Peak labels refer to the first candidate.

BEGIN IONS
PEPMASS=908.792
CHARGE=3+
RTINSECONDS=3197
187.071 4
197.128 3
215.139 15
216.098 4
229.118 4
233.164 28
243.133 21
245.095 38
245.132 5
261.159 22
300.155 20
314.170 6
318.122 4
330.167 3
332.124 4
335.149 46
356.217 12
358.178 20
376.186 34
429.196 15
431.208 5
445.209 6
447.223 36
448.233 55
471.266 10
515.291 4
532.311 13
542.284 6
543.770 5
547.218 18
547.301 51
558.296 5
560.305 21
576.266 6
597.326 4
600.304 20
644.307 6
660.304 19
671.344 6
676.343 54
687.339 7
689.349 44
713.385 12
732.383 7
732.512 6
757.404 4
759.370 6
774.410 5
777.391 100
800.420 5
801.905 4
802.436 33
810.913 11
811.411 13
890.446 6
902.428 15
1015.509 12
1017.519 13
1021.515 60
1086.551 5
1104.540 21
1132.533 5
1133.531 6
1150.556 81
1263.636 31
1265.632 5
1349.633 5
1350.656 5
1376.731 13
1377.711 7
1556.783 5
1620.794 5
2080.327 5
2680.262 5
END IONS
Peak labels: y2 +C(+57.02)R at 335.149, y3 +L at 448.233, y4 +V at 547.301, y5 +E at 676.343, y6 +T at 777.391, y8 +LM at 1021.515, y9 +E at 1150.556, y10 +L at 1263.636, y11 +L at 1376.731, y13^2+ +PM(+15.99) at 810.913, b2 +FL at 261.159, b3 +D at 376.186, b4 +A at 447.223, b5 +L at 560.305, b6 +E at 689.349, b7 +L at 802.436, b9 +SQ at 1017.519, y2-NH3 at 318.122, y3-NH3 at 431.208, y9-NH3 at 1133.531, y13-H2O^2+ at 801.905, b3-H2O at 358.178, b6-H2O at 671.344, b10-H2O at 1086.551, a2 at 233.164, a5 at 532.311, int. DA at 187.071, int. LE-CO at 215.139, int. SQ at 216.098, int. LD at 229.118, int. LE at 243.133, int. PM(+15.99) at 245.095, int. LM at 245.132, int. LDA at 300.155, int. ALE at 314.170, int. ELS at 330.167, int. SPM(+15.99) at 332.124, int. LEL at 356.217, int. DALE at 429.196, int. SPM(+15.99)L at 445.209, int. PM(+15.99)LL at 471.266, int. PM(+15.99)LLE at 600.304, int. PM(+15.99)LLEL at 713.385, y13^2+ M+1 at 811.411
Call: FLDALELSQSPM(+15.99)LLELMTEVLC(+57.02)R [0.99]
Modifications: oxidation on M12 and carbamidomethylation on C22; Molecular formula: C119H198N28O38S3; Calculated mass: 2723.3584 Da; Explained intensity: 82%; Cleavages seen: 17 of 22; Measured neutral mass: 2723.354 Da; Order taken from the database: F1-L2, S8-Q9, P11-M12, L16-M17, C22-R23

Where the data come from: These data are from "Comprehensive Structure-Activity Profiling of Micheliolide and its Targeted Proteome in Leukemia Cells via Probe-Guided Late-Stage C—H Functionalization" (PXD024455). Derived from Homo sapiens. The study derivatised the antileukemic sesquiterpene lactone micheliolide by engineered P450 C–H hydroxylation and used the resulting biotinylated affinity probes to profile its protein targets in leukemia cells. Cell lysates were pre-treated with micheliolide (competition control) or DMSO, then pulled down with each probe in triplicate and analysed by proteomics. Sample conditions: strain: M9-ENL1; material: cell lysate; extract: neutravidin pull-down with biotinylated micheliolide probe. The enzyme used for digestion was trypsin. These are HCD spectra acquired on Q Exactive Plus.